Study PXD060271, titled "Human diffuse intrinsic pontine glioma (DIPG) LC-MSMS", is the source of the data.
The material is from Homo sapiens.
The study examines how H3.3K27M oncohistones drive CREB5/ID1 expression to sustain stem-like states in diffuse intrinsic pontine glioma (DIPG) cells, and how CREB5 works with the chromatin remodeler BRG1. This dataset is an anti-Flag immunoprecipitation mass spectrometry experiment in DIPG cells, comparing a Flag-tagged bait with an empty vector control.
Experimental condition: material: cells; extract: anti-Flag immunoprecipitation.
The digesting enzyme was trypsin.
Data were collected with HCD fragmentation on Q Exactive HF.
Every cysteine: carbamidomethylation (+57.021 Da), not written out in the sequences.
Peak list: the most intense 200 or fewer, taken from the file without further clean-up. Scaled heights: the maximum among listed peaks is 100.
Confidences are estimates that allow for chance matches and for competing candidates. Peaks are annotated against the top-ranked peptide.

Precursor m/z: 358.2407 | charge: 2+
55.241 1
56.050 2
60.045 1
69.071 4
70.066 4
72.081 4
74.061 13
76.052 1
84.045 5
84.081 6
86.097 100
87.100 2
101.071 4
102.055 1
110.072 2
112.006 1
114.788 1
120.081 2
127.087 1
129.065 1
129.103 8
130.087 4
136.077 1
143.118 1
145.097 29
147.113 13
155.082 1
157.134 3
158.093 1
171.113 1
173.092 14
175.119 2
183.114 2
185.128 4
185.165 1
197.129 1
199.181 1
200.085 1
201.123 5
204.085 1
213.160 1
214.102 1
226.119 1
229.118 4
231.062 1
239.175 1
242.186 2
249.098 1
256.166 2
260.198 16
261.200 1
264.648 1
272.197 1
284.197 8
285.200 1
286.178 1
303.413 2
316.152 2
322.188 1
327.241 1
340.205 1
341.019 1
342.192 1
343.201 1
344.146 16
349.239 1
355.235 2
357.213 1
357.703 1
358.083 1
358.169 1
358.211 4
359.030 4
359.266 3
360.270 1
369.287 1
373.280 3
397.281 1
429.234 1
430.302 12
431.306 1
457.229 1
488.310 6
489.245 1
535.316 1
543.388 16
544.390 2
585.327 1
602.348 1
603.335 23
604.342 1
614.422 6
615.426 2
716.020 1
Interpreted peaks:
74.06  a1
84.08  imm. K-NH3
86.10  imm. L/I
87.10  imm. L/I 13C
129.10  y1-H2O
130.09  y1-NH3
143.12  int LG-CO
145.10  a2
147.11  y1
155.08  b2-H2O
157.13  int AL-CO
171.11  int LG
173.09  b2
185.13  int AL
242.19  y2-H2O
260.20  y2
261.20  y2 13C
272.20  y5^2+
284.20  int LGI
285.20  int LGI 13C
286.18  b3
343.20  b4
355.24  int ALGI
373.28  y3
397.28  int LGIL
430.30  y4
431.31  y4 13C
543.39  y5
544.39  y5 13C
614.42  y6
615.43  y6 13C
Interpretation: TALGILK
Certainty: 0.99
Molecular formula: C33H62N8O9 | Calculated mass: 714.4640 Da | Precursor error: +4.0 ppm | Matched intensity: 67% | Protein: TBC1 domain family member 14 (TBC1D14, Q9P2M4) | Species: Homo sapiens | Residues whose order the peaks leave open: none